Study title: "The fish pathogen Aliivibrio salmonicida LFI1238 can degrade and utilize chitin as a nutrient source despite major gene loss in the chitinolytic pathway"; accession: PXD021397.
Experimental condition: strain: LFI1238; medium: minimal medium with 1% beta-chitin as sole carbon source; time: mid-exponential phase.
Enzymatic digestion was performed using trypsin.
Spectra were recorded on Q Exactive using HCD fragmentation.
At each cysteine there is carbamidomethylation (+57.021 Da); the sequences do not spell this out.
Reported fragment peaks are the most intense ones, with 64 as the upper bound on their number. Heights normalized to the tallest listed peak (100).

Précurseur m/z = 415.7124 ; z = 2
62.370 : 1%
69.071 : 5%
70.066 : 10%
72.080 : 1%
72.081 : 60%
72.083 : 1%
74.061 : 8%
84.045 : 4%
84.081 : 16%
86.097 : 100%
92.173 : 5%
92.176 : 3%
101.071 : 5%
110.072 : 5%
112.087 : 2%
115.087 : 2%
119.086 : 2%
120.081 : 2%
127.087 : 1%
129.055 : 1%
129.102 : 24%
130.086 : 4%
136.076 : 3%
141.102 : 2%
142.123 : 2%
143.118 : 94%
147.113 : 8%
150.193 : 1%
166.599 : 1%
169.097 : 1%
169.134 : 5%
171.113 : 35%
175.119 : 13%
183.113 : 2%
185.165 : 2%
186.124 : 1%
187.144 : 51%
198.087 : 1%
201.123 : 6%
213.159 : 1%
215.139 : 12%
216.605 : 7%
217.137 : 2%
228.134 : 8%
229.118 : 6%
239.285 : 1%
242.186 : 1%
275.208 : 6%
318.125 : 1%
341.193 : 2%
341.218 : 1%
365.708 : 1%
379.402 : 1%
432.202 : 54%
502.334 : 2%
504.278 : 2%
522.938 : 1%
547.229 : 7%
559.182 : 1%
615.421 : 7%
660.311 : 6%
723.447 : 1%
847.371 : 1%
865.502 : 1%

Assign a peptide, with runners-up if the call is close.
AVLDPCR [95%]

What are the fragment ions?
y1 (175.119), y3 (432.202), y4 (547.229), y5 (660.311), b2 (171.113), y2-NH3 (318.125), a2 (143.118), int. VL-CO (185.165), int. LD-CO (201.123), int. VL (213.159), int. LD (229.118), immonium P (70.066), immonium V (72.081), immonium L/I (86.097), immonium R-NH3 (112.087)

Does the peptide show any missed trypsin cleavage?
Count: 0.

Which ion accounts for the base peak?
m/z 86.097 corresponds to immonium L/I, i.e. the immonium ion of leucine or isoleucine.

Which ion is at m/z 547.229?
The ion y4 accounts for m/z 547.229: the last 4 residues (DPCR), charge 1+.

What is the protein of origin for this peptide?
Cysteine desulfurase IscS (iscS, B6EGX5), residues 108 to 114.